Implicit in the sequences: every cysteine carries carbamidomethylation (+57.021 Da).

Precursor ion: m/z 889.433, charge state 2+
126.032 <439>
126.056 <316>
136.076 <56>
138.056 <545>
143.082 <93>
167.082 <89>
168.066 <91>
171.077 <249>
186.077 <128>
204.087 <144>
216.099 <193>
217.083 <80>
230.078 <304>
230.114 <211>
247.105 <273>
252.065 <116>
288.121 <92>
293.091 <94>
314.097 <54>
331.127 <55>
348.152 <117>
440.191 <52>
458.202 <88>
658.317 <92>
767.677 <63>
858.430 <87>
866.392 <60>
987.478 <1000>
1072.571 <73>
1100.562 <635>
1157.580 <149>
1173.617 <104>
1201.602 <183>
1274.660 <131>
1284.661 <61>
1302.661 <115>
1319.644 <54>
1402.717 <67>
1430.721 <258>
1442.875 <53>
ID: SEAVDRVTELTTQTNN (99%)
Formula: C71H120N22O31; Theoretical neutral mass: 1776.8490 Da; Matched intensity: 60%; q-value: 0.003; Measured neutral mass: 1776.851 Da; Cleavage: one end was not made by the enzyme
Annotated peaks: {"internal-TN": 216.099, "b2": 217.083, "y2-NH3": 230.078, "internal-TQ": 230.114, "y2": 247.105, "b3": 288.121, "y3-NH3": 331.127, "y3": 348.152, "y4-H2O": 458.202, "b6": 658.317, "b8": 858.430, "b9": 987.478, "a10": 1072.571, "b10": 1100.562, "a11": 1173.617, "b11": 1201.602, "a12": 1274.660, "b12-H2O": 1284.661, "b12": 1302.661, "a13": 1402.717, "b13": 1430.721}

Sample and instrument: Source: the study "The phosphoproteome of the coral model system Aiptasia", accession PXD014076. Sample: Exaiptasia diaphana. Urea lysis, FASP trypsin/Lys-C digestion, high pH reversed-phase fractionation, TiO2 phosphopeptide enrichment, nanoLC on C18 with Q Exactive HF (DDA) or Orbitrap Fusion Lumos (DIA). Sample details: material: whole anemones; extract: TiO2 phosphopeptide enrichment after high pH fractionation. Digested with trypsin. The software merged each recognised isotope cluster into one peak at charge 1.